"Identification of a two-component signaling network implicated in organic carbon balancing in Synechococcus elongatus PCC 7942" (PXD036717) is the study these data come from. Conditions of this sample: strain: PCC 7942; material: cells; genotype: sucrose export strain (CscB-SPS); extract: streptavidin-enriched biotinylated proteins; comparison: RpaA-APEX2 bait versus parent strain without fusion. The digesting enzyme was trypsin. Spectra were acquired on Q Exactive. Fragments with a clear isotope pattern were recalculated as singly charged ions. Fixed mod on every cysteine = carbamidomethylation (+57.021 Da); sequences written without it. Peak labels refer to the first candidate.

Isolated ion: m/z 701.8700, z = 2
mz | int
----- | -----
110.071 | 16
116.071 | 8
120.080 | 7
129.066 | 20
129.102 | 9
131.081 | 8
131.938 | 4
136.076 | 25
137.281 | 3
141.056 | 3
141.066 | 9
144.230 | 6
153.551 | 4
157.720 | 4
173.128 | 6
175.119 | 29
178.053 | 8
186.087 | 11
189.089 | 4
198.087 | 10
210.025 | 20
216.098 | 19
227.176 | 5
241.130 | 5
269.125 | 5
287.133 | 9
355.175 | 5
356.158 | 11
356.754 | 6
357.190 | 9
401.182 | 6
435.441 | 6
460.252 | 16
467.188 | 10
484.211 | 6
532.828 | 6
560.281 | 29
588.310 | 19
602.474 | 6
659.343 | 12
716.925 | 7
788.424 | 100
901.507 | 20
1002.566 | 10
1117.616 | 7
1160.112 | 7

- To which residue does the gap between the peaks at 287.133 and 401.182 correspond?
  Measured gap 114.049 versus residue mass 114.043: a match to asparagine (N).

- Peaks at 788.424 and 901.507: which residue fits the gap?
  It works out to 113.083, which fits leucine or isoleucine (L/I) (residue mass 113.084).

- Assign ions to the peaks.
  - 175.119: y1
- 460.252: y4
- 588.310: y5
- 788.424: y7
- 901.507: y8
- 1002.566: y9
- 129.066: b2
- 186.087: b3
- 287.133: b4
- 401.182: b5
- 269.125: b4-H2O
- 484.211: b6-H2O
- 198.087: TN-H2O internal
- 216.098: TN internal

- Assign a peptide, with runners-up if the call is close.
  GAGTNTISIQGVER (secure)

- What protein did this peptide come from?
  UDP-N-acetylglucosamine 1-carboxyvinyltransferase (murA, Q31QC2), residues 183 to 196.